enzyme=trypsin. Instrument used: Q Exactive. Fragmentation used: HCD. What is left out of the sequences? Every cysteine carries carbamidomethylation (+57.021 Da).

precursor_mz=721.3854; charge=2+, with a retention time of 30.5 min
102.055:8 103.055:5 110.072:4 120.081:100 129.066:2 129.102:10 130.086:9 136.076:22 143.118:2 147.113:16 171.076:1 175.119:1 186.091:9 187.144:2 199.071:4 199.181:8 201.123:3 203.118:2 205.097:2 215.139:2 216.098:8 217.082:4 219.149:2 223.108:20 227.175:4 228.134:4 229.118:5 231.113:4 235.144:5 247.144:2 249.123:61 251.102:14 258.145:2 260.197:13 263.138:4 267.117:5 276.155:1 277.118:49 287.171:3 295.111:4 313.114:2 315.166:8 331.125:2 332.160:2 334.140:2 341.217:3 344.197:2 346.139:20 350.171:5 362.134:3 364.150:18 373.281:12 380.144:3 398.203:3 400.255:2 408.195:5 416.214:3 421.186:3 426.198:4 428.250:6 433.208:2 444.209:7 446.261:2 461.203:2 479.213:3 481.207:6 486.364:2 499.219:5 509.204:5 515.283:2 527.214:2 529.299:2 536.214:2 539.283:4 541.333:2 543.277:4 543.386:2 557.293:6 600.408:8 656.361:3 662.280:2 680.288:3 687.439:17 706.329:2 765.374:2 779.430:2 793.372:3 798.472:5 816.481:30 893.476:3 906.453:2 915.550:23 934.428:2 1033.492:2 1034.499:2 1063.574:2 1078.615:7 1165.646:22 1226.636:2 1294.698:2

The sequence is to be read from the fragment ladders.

A neutral mass of 1440.756 Da follows from the precursor at m/z 721.3854 with charge 2+.

The y ladder begins at 19.018 (water plus a proton) and is read from the C-terminus:
y1 147.113: +128.095 = K
y2 260.197: +113.084 = L/I
y3 373.281: +113.084 = L/I
y4 486.364: +113.083 = L/I
y5 543.386: +57.022 = G
y6 600.408: +57.022 = G
y7 687.439: +87.031 = S
y8 816.481: +129.042 = E
y9 915.550: +99.069 = V
y10 1078.615: +163.065 = Y
y11 1165.646: +87.031 = S
y12 1294.698: +129.052 = E
MH+ minus the last y ion: 147.07 = F

The b ladder begins at 1.007 (a proton) and is read from the N-terminus:
b2 277.118: +276.111 = maybe E + F; order not shown
b3 364.150: +87.032 = S
b4 527.214: +163.064 = Y

The match is FESYVESGGIIIK (calculated mass 1440.750 Da). Note that the steps do not separate L from I.

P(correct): 99%
Fragment matches: 147.113 -> y1, 260.197 -> y2, 373.281 -> y3, 486.364 -> y4, 543.386 -> y5, 600.408 -> y6, 687.439 -> y7, 816.481 -> y8, 915.550 -> y9, 1078.615 -> y10, 1165.646 -> y11, 1294.698 -> y12, 277.118 -> b2, 364.150 -> b3, 527.214 -> b4, 129.102 -> y1-H2O, 130.086 -> y1-NH3, 798.472 -> y8-H2O, 346.139 -> b3-H2O, 509.204 -> b4-H2O, 249.123 -> a2, 499.219 -> a4, 199.071 -> internal ES-H2O, 199.181 -> internal II-CO, 201.123 -> internal VE-CO, 217.082 -> internal ES, 223.108 -> internal SY-CO, 227.175 -> internal II, 228.134 -> internal GGI, 229.118 -> internal VE, 235.144 -> internal YV-CO, 251.102 -> internal SY, 263.138 -> internal YV, 315.166 -> internal SGGI, 331.125 -> internal ESGG, 332.160 -> internal SYV-H2O, 341.217 -> internal GGII, 350.171 -> internal SYV, 362.134 -> internal ESY-H2O, 380.144 -> internal ESY, 479.213 -> internal ESYV, 102.055 -> E immonium, 120.081 -> F immonium, 136.076 -> Y immonium
Another precursor seems to contribute: M(ox)FIVVEGIDGCGK [z=2] - 295.111 -> b2, 408.195 -> b3, 421.186 -> y4, 536.214 -> y5, 934.428 -> y9, 1033.492 -> y10